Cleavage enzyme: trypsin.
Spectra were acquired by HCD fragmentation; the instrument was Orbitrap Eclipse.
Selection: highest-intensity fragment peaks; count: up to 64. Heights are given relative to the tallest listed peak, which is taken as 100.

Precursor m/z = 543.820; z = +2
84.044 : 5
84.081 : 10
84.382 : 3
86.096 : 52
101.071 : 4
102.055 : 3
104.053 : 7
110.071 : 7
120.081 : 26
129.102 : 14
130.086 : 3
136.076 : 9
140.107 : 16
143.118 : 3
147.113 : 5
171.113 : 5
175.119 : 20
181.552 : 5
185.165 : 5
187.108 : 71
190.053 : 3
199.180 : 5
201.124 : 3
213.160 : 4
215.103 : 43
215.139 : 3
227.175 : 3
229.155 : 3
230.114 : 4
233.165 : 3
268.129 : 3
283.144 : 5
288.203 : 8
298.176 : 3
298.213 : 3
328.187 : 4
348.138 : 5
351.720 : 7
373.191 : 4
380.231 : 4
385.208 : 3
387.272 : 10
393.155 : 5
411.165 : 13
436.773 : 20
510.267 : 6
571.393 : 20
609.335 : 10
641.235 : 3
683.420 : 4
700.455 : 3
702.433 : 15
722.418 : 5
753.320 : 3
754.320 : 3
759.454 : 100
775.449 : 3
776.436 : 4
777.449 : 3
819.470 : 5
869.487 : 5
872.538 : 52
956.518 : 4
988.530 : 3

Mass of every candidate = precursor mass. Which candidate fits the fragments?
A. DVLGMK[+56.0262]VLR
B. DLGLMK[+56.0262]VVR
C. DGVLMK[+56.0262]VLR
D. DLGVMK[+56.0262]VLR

Option A: DVLGMK[+56.0262]VLR. Ion types: b and y; matched: 13 for A, 1 for B, 7 for C and 7 for D.

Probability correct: 90%
Peak identities: y6+ = 759.454, a2+ = 187.108, y7+ = 872.538, Imm-L/I = 86.096, b2+ = 215.103, y1+ = 175.119, y7++ = 436.773, y4+ = 571.393, y5+ = 702.433, y3+ = 387.272, y2+ = 288.203, y5++ = 351.720, Imm-M = 104.053, int VL-CO = 185.165, int LG = 171.113, int GMK[+56.0262] = 373.191, int VL = 213.160, b3+ = 328.187, y6++ = 380.231, int LG-CO = 143.118, b4+ = 385.208